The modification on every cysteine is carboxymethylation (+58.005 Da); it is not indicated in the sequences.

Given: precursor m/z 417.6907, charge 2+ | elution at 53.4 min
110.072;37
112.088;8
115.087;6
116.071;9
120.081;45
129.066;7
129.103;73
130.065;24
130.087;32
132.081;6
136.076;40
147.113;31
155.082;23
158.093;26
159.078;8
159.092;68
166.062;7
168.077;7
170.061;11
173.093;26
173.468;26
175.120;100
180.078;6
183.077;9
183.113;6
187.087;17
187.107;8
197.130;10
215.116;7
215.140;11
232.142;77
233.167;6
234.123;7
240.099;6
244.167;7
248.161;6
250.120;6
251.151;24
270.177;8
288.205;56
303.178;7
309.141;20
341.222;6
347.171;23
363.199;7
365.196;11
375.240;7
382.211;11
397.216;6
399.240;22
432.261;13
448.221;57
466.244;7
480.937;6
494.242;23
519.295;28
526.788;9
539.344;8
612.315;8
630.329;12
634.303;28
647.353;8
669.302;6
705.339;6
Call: EAWTDGR - 0.99
PTMs: none; Elemental formula: C35H51N11O13; Monoisotopic mass: 833.3668 Da; Mass error: +0.1 ppm; Explained intensity: 37%; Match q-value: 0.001; Protein: GRB2-associated-binding protein 1 (GAB1, Q13480); Residues: 675-681; Taxon: Homo sapiens
Peak labels:
- immonium R-NH3, 112.088
- y1-NH3, 158.093
- immonium W, 159.092
- a2, 173.093
- y1, 175.120
- b2-H2O, 183.077
- y2-NH3, 215.116
- y2, 232.142
- y5-NH3++, 309.141
- y3, 347.171
- y4, 448.221
- y5, 634.303
- y6, 705.339
Likely co-fragmented peptide: LHNELQSGSLR [z=3] - b2 251.151, y2 288.205, b3 365.196, y3 375.240, y4 432.261, b4 494.242, y5 519.295, y6 647.353

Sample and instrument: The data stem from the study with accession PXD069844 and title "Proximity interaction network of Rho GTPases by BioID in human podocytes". Species: Homo sapiens. Recorded for this sample: material: immortalized podocytes, streptavidin pulldown; treatment: BioID bait Rac1; genotype: wild type. Proteolysis was carried out with trypsin. Instrument for these spectra: Orbitrap Fusion.